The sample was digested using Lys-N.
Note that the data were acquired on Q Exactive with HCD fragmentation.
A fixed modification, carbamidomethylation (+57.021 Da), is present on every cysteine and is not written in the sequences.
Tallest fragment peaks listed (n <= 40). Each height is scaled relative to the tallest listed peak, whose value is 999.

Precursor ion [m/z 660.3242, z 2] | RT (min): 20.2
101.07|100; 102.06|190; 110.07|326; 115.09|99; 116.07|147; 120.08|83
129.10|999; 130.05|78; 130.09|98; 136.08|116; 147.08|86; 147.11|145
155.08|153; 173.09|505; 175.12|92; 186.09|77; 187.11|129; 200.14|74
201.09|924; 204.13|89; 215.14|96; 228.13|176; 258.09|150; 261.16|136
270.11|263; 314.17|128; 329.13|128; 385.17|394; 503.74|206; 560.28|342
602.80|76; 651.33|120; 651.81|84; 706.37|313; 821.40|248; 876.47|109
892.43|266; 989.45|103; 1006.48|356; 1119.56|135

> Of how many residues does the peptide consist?
Residues: 13.

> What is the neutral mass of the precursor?
Subtract 1.00728 from the m/z and multiply the result by 2: 1318.634 Da.

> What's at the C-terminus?
K, lysine.

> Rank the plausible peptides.
AELNADGRMTGGK (0.99)

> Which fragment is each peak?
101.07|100 n/a; 102.06|190 immonium E; 110.07|326 n/a; 115.09|99 n/a; 116.07|147 n/a; 120.08|83 n/a
129.10|999 y1-H2O+; 130.05|78 n/a; 130.09|98 y1-NH3+; 136.08|116 n/a; 147.08|86 n/a; 147.11|145 y1+
155.08|153 n/a; 173.09|505 a2+; 175.12|92 n/a; 186.09|77 internal-NA; 187.11|129 y2-NH3+; 200.14|74 internal-LN-CO
201.09|924 b2+; 204.13|89 y2+; 215.14|96 n/a; 228.13|176 internal-LN; 258.09|150 n/a; 261.16|136 y3+
270.11|263 n/a; 314.17|128 b3+; 329.13|128 n/a; 385.17|394 n/a; 503.74|206 y10++; 560.28|342 y11++
602.80|76 n/a; 651.33|120 n/a; 651.81|84 parent-NH3++; 706.37|313 y7+; 821.40|248 y8+; 876.47|109 n/a
892.43|266 y9+; 989.45|103 y10-NH3+; 1006.48|356 y10+; 1119.56|135 y11+